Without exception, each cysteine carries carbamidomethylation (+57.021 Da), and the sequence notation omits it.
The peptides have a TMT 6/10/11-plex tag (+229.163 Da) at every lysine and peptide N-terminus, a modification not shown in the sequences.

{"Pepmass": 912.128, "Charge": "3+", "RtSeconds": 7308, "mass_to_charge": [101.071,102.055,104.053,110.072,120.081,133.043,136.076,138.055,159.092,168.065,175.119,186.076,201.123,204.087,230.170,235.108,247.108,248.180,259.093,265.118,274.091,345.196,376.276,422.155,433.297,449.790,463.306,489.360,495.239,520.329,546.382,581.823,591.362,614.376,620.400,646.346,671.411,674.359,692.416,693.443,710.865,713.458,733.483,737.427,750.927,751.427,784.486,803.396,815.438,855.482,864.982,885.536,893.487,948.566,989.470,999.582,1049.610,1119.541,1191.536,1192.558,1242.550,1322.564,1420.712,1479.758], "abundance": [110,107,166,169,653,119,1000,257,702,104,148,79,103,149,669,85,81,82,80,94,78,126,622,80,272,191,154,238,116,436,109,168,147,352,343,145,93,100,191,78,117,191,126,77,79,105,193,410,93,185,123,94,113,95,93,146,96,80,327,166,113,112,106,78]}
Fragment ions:
376.276	y1 +K
489.360	y2 +L
620.400	y3 +M
733.483	y4 +L
948.566	y6 +SQ
1049.610	y7 +T
674.359	b4
803.396	b5 +E
989.470	b6 +W
1191.536	b8 +SD
1322.564	b9 +M
101.071	immonium Q
102.055	immonium E
104.053	immonium M
136.076	immonium Y
159.092	immonium W
230.170	whole tag
Likeliest peptide: SEVEEWSDMYTVTSQLMLK (99%)
Modified residues: only the fixed ones | Elemental formula: C115[13C]8H194N24[15N]2O39S2 | Theoretical neutral mass: 2733.3647 Da | Intensity explained: 43% | Bonds covered: 11 of 18 | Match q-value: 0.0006 | Measured neutral mass: 2733.362 Da | Order not shown by the fragments: S1-E4, S7-D8, Y10-V12, S14-Q15

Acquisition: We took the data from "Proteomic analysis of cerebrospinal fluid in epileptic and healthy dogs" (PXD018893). The specimen is from Canis lupus familiaris. Recorded for this sample: material: cerebrospinal fluid. Peptides were generated by digestion with trypsin. Instrument = Q Exactive Plus.